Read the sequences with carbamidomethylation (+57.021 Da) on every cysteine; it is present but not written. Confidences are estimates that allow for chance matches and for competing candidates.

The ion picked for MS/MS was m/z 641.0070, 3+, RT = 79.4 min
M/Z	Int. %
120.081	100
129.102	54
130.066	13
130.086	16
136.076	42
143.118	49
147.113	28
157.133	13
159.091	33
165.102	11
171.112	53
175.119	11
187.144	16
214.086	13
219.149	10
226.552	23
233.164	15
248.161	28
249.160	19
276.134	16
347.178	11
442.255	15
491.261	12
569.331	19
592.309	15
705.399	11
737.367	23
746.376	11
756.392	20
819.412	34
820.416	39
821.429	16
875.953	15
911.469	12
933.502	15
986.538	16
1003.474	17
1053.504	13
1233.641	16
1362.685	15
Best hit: VAIFQEGDKIDITGWTK
Confidence in the match: 99%
Could also be: none close
Modifications: none | Formula: C88H137N21O27 | Theoretical neutral mass: 1919.9993 Da | Cleavages seen: 12 of 16 | Protein: Large ribosomal subunit protein uL3 (rplC, H9UD97) | Species: Fervidobacterium pennivorans
Identified fragments:
- immonium F, 120.081
- y1-H2O, 129.102
- y1-NH3, 130.086
- a2, 143.118
- y1, 147.113
- immonium W, 159.091
- b2, 171.112
- y2, 248.161
- int. FQ, 276.134
- y4, 491.261
- y5, 592.309
- y6, 705.399
- y13-NH3++, 737.367
- y14++, 819.412
- y7, 820.416
- y15++, 875.953
- y16++, 911.469
- y8, 933.502
- y11, 1233.641
- y12, 1362.685

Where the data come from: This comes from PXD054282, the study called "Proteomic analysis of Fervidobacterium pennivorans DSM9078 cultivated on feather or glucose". This one is from Fervidobacterium pennivorans DSM 9078. Recorded for this sample: strain: DSM 9078; genome: CP003260. Cleavage enzyme: trypsin. Acquisition instrument: Orbitrap Exploris 480.